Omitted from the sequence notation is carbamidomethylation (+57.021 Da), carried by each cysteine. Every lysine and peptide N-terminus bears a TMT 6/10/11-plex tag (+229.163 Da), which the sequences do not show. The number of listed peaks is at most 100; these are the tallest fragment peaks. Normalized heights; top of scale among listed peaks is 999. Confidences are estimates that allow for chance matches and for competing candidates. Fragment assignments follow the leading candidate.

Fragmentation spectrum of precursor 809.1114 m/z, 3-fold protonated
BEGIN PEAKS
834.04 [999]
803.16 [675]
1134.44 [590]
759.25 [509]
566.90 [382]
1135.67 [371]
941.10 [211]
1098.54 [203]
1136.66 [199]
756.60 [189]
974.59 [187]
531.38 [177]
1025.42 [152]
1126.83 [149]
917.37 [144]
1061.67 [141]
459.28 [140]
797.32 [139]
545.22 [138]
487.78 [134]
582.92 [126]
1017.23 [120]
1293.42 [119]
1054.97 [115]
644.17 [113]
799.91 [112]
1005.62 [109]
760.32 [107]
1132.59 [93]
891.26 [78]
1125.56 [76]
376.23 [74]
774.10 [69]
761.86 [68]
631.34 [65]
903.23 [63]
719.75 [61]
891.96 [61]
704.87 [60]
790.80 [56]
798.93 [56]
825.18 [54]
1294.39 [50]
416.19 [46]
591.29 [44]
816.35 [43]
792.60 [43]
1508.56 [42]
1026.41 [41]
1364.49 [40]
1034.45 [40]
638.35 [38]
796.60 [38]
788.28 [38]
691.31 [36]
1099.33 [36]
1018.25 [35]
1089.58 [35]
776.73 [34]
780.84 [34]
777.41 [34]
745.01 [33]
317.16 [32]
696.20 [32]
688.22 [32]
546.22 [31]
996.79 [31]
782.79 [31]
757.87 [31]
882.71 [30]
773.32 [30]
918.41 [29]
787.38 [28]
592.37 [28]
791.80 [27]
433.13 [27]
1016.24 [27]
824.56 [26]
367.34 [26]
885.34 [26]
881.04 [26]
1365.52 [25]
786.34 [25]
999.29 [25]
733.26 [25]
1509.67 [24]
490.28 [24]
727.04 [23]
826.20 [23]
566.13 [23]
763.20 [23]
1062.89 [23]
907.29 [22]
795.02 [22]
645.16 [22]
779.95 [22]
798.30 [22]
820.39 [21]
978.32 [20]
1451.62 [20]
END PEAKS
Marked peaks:
- 376.23: y(1)
- 733.26: y(2)
- 820.39: y(3)
- 917.37: y(4)
- 459.28: y(4)^2
- 974.59: y(5)
- 487.78: y(5)^2
- 1061.67: y(6)
- 1132.59: y(7)
- 566.90: y(7)^2
- 631.34: y(8)^2
- 704.87: y(9)^2
- 761.86: y(10)^2
- 834.04: y(12)^2
- 941.10: y(14)^2
- 1005.62: y(15)^2
- 1054.97: y(16)^2
- 317.16: b(1)
- 416.19: b(2)
- 545.22: b(3)
- 644.17: b(4)
- 759.25: b(5)
- 816.35: b(6)
- 903.23: b(7)
- 1017.23: b(8)
- 582.92: b(9)^2
- 1293.42: b(10)
- 1364.49: b(11)
- 1451.62: b(12)
- 1508.56: b(13)
- 1025.42: b(16)^2
- 885.34: b(7)-H2O
- 531.38: y(6)^2 or y(11)-H2O^3
- 546.22: b(3) 13C
- 645.16: b(4) 13C
- 760.32: b(5) 13C
- 918.41: y(4) 13C
- 1018.25: b(8) 13C
- 1294.39: b(10) 13C
- 1365.52: b(11) 13C
- 1509.67: b(13) 13C
Sequences that fit:
  SVEVDGSNFEASGPSKK (near certain)
Modifications: only the fixed ones | Elemental formula: C97[13C]12H176N23[15N]3O35 | Calculated monoisotopic mass: 2424.3105 Da | Precursor mass error: +0.8 ppm | Backbone bonds with an ion: 16 of 16 | Protein: Interleukin enhancer-binding factor 3 (Ilf3, Q9Z1X4) | Residues: 435-451 | Taxon: Mus musculus | Cleavage: one end was not made by the enzyme

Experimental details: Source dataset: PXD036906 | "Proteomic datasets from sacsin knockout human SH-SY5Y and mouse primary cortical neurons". Derived from Mus musculus. Enzymatic digestion was performed using trypsin. Fragmentation was done with CID. Fragment masses are of low resolution, good to about 0.5 m/z.